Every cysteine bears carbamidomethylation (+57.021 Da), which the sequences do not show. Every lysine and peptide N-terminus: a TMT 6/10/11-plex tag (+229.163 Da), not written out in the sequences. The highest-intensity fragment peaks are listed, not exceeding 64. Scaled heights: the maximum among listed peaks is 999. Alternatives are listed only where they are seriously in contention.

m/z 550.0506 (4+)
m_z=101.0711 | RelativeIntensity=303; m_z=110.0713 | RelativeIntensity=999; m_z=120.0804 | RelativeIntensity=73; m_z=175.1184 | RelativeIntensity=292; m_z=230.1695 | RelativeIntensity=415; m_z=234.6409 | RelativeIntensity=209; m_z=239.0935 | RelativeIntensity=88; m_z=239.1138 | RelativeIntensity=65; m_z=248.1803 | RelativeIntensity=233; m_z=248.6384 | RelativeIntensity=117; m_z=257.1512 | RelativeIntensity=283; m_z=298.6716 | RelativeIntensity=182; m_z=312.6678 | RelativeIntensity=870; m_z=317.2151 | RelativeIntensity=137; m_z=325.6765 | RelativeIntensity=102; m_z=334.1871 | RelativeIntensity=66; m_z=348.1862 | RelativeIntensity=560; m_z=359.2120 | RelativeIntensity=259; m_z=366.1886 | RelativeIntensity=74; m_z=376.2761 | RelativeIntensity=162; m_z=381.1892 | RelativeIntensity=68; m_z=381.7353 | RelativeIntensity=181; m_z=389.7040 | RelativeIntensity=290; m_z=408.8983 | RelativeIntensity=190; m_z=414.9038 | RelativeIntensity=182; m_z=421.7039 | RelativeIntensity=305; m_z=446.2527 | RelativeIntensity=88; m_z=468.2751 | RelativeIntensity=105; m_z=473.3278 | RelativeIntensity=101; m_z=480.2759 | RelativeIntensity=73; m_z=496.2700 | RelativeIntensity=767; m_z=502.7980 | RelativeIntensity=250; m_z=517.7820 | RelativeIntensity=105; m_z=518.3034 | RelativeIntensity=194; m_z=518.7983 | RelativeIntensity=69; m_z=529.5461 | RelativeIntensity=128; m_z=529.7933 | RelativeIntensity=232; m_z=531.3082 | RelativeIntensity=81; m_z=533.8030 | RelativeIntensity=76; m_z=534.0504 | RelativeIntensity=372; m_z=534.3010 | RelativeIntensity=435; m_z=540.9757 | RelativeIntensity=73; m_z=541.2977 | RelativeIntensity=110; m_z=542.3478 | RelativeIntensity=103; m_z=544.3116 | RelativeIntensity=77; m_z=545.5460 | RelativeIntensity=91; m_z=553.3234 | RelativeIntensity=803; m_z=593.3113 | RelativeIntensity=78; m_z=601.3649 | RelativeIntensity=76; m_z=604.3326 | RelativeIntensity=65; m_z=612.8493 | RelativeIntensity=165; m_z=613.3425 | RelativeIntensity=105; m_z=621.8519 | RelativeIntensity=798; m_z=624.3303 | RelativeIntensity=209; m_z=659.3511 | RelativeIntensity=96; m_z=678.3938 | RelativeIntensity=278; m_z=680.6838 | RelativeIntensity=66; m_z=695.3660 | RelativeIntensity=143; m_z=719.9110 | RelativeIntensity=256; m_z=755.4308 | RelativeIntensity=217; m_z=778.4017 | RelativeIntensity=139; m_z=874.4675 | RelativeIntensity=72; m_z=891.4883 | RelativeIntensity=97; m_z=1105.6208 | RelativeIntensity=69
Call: EHQAM[Oxidation]LHTLEETKR
Certainty: 99%
Formula: C88[13C]8H159N25[15N]2O29S
Theoretical neutral mass: 2196.1727 Da
Precursor mass error: +0.3 ppm
Share of listed intensity explained: 69%
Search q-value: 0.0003
Measured neutral mass: 2196.173 Da
Matched peaks:
mz,ion
101.0711,Imm-Q
110.0713,Imm-H
175.1184,y1
230.1695,intact tag
239.1138,HT internal
248.6384,b2²⁺
312.6678,b3²⁺
317.2151,y3²⁺
348.1862,b4²⁺
359.2120,b1
381.7353,y4²⁺
414.9038,y8³⁺
421.7039,b5²⁺
446.2527,y5²⁺
468.2751,a2
496.2700,b2
502.7980,y6²⁺
534.0504,parent-CH4SO⁴⁺
534.3010,parent-CH4SO⁴⁺ isotope
544.3116,y7-H2O²⁺
545.5460,parent-H2O⁴⁺
553.3234,y7²⁺
612.8493,y8-H2O²⁺
613.3425,y8-NH3²⁺
621.8519,y8²⁺
624.3303,b3
678.3938,y9²⁺
695.3660,b4
778.4017,b5-CH4SO
891.4883,b6-CH4SO

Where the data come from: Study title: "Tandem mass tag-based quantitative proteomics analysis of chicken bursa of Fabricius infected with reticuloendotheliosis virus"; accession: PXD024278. In terms of species, the sample is from Gallus gallus. Recorded for this sample: strain: specific-pathogen-free chicken; material: bursa of Fabricius; fraction: 8. The protease used was trypsin. MS/MS on Q Exactive Plus, fragmentation by HCD.